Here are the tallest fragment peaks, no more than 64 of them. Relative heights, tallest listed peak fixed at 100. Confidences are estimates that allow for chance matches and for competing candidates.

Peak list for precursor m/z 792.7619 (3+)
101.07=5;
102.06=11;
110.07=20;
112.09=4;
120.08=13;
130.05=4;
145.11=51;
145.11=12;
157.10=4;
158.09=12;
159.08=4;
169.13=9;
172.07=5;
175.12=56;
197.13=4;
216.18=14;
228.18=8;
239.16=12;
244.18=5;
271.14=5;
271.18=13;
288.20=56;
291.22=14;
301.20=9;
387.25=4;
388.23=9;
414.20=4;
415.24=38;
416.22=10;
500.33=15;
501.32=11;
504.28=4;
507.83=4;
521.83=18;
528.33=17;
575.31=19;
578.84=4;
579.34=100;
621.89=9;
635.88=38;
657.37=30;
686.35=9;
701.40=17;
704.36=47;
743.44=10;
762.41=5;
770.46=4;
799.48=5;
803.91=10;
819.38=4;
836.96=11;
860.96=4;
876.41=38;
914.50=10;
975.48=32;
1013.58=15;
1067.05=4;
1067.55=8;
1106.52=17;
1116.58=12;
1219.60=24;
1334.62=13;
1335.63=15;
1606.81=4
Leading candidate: (itraq4)-VGNIEIK(itraq4)DLMVGDEASELR (0.99)
Modifications: an iTRAQ 4-plex tag on the N-terminus and an iTRAQ 4-plex tag on K7 | Matched intensity: 80% | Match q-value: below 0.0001 | Residues the ladder does not order: S16-E17
Peak assignments:
imm E	102.06
imm R-NH3	112.09
whole tag	145.11
internal VG	157.10
y1-NH3	158.09
internal AS	159.08
internal GN	172.07
y1	175.12
a1	216.18
b1	244.18
y2-NH3	271.18
y2	288.20
b2	301.20
a3	387.25
internal K(itraq4)D	388.23
internal GNIE	414.20
b3	415.24
a4	500.33
internal IK(itraq4)D	501.32
y4	504.28
b7++	521.83
b4	528.33
y5	575.31
b8++	579.34
b9++	635.88
b5	657.37
y6-H2O	686.35
b10++	701.40
y6	704.36
b6	770.46
y13++	803.91
y7	819.38
b13++	836.96
y8	876.41
y9	975.48
y18++	1067.05
y18++ isotope	1067.55
y10	1106.52
y11	1219.60
y12	1334.62
y12 isotope	1335.63

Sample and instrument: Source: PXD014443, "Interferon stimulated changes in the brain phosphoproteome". Taxon: Mus musculus. Experimental condition: material: primary astrocytes; extract: singly phosphorylated peptides; fraction: 2. Digestion protease: trypsin. Instrument of acquisition: Q Exactive.